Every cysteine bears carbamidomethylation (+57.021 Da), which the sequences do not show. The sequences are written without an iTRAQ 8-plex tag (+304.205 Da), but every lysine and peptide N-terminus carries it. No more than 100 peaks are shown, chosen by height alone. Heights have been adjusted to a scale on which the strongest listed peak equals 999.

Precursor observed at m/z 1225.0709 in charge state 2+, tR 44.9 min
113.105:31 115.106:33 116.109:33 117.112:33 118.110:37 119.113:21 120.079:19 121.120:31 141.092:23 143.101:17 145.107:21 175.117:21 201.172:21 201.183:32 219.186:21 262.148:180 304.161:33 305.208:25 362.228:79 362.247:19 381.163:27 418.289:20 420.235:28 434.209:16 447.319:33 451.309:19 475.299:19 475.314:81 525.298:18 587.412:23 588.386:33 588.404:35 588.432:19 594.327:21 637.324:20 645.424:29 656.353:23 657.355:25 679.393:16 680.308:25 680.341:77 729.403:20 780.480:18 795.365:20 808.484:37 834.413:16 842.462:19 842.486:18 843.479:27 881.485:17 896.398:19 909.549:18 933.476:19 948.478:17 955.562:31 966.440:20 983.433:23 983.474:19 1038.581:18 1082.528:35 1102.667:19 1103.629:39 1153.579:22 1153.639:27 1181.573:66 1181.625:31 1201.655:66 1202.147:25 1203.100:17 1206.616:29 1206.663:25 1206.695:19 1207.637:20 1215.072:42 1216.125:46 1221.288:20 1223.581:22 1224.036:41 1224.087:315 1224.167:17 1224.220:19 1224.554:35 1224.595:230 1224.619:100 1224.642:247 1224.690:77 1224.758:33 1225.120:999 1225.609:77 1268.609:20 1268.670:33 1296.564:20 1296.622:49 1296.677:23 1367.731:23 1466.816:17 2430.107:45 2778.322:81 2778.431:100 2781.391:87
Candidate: GILGYTEDDVVSTDFVGDSR
Confidence: very high
PTMs: only the fixed ones
Chemical formula: C99[13C]7H165N26[15N]O39
Calculated mass: 2448.1963 Da
Error: -28.2 ppm
Neutral mass: 2448.127 Da
Stretches of unproven order: F15-D18
Fragment matches: y1 175.117, y2 262.148, y6 680.341, y7 795.365, y8 896.398, y9 983.433, y10 1082.528, y11 1181.573, y12 1296.622, b1 362.228, b2 475.314, b3 588.404, b4 645.424, b5 808.484, b6 909.549, b7 1038.581, b8 1153.579, b9 1268.609, a2 447.319, tag reporter 113.105, tag reporter 115.106, tag reporter 116.109, tag reporter 117.112, tag reporter 118.110, tag reporter 119.113, tag reporter 121.120

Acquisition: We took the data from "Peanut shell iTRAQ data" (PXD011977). Sampled organism(s): Arachis hypogaea. Conditions of this sample: run type: fraction series; material: shell; extract: high-pH reversed-phase peptide fraction; itraq channels: mixed treatment conditions. The protease used was trypsin. These spectra were measured on TripleTOF 5600.